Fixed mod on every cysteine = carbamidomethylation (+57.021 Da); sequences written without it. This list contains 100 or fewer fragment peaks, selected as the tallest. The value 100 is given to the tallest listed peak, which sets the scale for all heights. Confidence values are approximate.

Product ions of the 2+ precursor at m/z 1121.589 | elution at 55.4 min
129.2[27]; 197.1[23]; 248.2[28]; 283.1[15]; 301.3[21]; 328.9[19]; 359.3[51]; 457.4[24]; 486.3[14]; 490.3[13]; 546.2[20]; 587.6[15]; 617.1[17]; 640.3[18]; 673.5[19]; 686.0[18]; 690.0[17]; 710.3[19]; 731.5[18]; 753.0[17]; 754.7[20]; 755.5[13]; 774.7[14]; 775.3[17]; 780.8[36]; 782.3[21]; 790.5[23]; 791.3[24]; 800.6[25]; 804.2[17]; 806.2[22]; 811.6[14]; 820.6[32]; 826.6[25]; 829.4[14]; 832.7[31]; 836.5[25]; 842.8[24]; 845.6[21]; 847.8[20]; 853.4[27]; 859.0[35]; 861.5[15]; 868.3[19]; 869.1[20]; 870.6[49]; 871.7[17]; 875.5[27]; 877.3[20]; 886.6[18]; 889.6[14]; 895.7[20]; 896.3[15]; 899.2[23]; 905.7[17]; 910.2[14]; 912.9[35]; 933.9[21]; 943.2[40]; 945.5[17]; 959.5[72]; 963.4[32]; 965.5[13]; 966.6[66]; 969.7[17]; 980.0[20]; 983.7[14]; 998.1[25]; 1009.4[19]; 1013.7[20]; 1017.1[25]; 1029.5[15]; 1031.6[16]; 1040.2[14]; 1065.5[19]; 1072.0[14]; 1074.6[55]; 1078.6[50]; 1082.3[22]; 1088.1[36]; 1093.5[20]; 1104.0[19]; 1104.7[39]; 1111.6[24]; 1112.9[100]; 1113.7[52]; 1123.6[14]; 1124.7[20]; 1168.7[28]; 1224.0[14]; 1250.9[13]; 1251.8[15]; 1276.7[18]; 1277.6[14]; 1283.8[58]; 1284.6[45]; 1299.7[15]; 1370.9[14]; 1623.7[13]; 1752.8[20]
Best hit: IAGAGRVEVISDDGGNQLLETK
Confidence: 99%
Also possible: n/a
Elemental formula: C94H160N28O35
Calculated monoisotopic mass: 2241.1601 Da
Backbone bonds with an ion: 11 of 21
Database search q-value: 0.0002
Measured neutral mass: 2241.163 Da
Residues the ladder does not order: I1-R6, V7-E8, S11-D12, L19-E20, T21-K22
Fragment ions:
- 248.2: y2
- 490.3: y4
- 731.5: y6
- 845.6: y7
- 959.5: y9
- 1074.6: y10
- 1276.7: y12
- 859.0: y16(2+)
- 754.7: b8
- 853.4: b9
- 966.6: b10
- 1168.7: b12
- 1283.8: b13
- 820.6: b17(2+)
- 1752.8: b18
- 129.2: y1-H2O
- 359.3: y3-H2O
- 836.5: b9-NH3
- 1112.9: precursor-H2O(2+)
- 1277.6: y12 isotope
- 1284.6: b13 isotope

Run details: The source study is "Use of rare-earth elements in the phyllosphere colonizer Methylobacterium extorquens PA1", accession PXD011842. This one is from Methylorubrum extorquens PA1. Experimental condition: strain: PA1; material: bacterial cells. The proteins were cleaved with trypsin. Acquisition: HCD on Orbitrap Fusion. Fragment masses are of low resolution, good to about 0.5 m/z.